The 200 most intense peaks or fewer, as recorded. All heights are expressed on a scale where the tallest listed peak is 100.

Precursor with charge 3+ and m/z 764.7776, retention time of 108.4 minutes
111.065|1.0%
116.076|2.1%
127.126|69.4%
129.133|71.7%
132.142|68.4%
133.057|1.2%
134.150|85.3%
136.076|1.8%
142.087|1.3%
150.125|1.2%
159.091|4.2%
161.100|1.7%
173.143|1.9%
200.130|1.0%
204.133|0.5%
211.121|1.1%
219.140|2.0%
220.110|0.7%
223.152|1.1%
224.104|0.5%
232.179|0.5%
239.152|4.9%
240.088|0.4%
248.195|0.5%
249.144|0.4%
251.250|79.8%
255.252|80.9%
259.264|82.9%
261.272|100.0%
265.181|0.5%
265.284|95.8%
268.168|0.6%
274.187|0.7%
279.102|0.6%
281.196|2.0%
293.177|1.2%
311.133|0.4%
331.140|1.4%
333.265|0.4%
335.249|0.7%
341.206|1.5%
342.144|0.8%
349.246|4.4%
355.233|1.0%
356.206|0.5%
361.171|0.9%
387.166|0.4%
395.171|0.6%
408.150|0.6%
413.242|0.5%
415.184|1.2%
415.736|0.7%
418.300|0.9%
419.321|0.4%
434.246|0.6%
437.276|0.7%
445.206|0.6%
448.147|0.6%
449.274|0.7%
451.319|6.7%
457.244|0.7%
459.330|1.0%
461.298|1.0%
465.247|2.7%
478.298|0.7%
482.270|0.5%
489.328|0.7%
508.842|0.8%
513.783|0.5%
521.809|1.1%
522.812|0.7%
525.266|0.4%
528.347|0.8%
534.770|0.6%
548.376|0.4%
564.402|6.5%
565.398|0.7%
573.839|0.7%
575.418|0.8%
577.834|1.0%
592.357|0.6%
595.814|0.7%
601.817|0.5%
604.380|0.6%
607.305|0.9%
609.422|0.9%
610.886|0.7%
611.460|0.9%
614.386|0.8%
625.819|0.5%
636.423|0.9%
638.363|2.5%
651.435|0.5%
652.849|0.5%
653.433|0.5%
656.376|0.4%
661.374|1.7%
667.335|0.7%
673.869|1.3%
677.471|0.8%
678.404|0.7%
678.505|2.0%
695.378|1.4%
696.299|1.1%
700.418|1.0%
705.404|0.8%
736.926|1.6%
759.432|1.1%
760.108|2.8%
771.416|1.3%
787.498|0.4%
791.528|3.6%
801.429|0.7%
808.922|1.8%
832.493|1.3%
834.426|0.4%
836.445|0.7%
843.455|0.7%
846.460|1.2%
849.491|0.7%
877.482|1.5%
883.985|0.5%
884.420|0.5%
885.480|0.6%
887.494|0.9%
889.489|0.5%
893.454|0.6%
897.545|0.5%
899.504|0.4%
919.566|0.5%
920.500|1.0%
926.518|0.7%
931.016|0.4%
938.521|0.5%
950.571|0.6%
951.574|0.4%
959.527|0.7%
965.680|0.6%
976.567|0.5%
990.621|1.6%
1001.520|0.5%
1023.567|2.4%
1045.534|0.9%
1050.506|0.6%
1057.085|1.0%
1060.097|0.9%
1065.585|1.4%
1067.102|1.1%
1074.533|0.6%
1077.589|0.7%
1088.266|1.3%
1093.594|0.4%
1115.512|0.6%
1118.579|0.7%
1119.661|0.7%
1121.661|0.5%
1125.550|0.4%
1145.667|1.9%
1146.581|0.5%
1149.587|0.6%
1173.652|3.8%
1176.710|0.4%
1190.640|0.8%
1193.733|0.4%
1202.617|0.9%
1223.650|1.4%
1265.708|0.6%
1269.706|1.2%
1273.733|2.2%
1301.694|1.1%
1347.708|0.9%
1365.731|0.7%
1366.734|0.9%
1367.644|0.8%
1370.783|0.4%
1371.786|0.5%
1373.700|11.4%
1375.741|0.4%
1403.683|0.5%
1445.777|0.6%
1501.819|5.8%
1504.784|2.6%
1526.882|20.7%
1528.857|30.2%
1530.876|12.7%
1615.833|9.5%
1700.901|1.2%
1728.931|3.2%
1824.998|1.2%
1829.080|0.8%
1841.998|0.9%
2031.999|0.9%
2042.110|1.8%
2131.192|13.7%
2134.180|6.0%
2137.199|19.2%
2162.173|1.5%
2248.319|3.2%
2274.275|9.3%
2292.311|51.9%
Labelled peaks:
* 451.32 = y1
* 564.40 = y2
* 791.53 = y4
* 990.62 = y6
* 1119.66 = y7
* 465.25 = b1
* 897.55 = b2
* 449.27 = b2++
* 1173.65 = b4
* 1615.83 = b8
* 1728.93 = b9
* 1842.00 = b10
* 1145.67 = a4
* 2292.31 = prec
* 127.13 = reporter ion
* 129.13 = reporter ion
* 132.14 = reporter ion
* 134.15 = reporter ion
Proposed sequence: [TMTpro]-C[Carbamidomethyl]K[TMTpro]FEEAQNILK[TMTpro] (confidence 90%)
Modifications: a TMTpro tag on the N-terminus, carbamidomethylation on C1, a TMTpro tag on K2 and a TMTpro tag on K11
Molecular formula: C84[13C]21H173N19[15N]6O28S
Theoretical neutral mass: 2291.3129 Da
Error: -0.9 ppm
Explained intensity: 35%
Neutral mass: 2291.311 Da

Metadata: The sample originates from Cricetulus griseus. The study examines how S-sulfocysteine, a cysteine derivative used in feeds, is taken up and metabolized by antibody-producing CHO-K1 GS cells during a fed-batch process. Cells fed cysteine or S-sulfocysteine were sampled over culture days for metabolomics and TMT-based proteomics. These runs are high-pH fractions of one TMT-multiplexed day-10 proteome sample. Sample conditions: run type: fraction series; strain: CHO-K1 GS; material: cells; extract: tryptic peptides, high pH reversed-phase fraction; fraction: fraction 3. The proteins were cleaved with trypsin. MS/MS acquired on timsTOF Pro.